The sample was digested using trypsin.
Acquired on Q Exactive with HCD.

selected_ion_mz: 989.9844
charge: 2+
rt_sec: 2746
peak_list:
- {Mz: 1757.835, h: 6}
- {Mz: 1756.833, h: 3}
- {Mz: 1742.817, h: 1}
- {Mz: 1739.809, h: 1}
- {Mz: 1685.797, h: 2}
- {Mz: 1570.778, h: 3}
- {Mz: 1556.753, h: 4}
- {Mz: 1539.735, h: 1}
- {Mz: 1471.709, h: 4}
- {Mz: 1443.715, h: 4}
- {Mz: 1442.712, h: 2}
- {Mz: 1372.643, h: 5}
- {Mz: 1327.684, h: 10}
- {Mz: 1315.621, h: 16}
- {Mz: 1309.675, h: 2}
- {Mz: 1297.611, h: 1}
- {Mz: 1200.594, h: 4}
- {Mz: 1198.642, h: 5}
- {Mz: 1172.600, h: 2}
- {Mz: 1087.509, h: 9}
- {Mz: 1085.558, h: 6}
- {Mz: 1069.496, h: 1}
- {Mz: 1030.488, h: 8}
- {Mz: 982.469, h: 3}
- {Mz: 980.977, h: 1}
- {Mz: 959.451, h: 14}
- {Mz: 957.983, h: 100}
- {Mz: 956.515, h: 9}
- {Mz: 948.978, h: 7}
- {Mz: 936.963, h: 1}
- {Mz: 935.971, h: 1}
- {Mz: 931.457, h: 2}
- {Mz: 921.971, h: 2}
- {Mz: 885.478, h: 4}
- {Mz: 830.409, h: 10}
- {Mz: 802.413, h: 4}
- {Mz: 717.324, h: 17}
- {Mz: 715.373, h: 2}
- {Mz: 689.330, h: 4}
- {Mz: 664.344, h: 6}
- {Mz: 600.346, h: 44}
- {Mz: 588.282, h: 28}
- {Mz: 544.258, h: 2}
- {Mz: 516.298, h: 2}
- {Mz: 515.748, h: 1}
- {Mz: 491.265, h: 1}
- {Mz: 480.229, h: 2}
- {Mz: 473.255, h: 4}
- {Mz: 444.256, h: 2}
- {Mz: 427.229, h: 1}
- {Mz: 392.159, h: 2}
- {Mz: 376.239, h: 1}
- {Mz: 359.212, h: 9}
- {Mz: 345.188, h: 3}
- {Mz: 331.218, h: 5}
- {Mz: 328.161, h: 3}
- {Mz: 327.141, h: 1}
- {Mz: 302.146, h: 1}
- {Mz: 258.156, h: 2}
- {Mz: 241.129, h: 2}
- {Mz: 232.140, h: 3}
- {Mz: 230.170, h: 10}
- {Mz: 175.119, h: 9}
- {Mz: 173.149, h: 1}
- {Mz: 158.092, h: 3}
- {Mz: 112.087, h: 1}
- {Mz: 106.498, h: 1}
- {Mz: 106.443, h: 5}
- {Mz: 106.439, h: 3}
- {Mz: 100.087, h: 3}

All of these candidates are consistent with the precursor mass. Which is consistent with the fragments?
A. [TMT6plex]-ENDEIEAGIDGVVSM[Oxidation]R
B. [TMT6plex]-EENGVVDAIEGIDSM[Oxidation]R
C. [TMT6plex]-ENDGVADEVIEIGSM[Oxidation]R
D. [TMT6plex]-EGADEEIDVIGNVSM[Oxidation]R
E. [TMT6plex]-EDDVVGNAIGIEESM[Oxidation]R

A, sequence [TMT6plex]-ENDEIEAGIDGVVSM[Oxidation]R. Number of matched b and y ions: 15 for A, 4 for B, 5 for C, 5 for D and 3 for E.

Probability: 0.99
Explained peaks: 957.98 [parent-CH4SO 2+], 600.35 [y6-CH4SO], 588.28 [b3], 717.32 [b4], 1315.62 [b10], 959.45 [b6], 1327.68 [y13-CH4SO], 230.17 [cleaved tag], 830.41 [b5], 175.12 [y1], 359.21 [b1], 1087.51 [b8], 956.52 [y10-CH4SO], 1030.49 [b7], 1085.56 [y11-CH4SO], 664.34 [y6], 331.22 [a1], 1198.64 [y12-CH4SO], 1372.64 [b11], 885.48 [y9-CH4SO], 1556.75 [y15-CH4SO], 1200.59 [b9], 473.26 [b2], 1443.72 [a12], 1471.71 [b12], 802.41 [a5], 689.33 [a4], 345.19 [y3-CH4SO], 158.09 [y1-NH3], 1570.78 [b13], 931.46 [y9-H2O], 715.37 [y7-CH4SO], 1442.71 [y14-CH4SO], 444.26 [y4-CH4SO], 392.16 [y3-NH3], 258.16 [y2-CH4SO], 1172.60 [a9], 980.98 [parent-H2O 2+], 112.09 [imm(R-NH3)], 1297.61 [b10-H2O], 1069.50 [b8-H2O]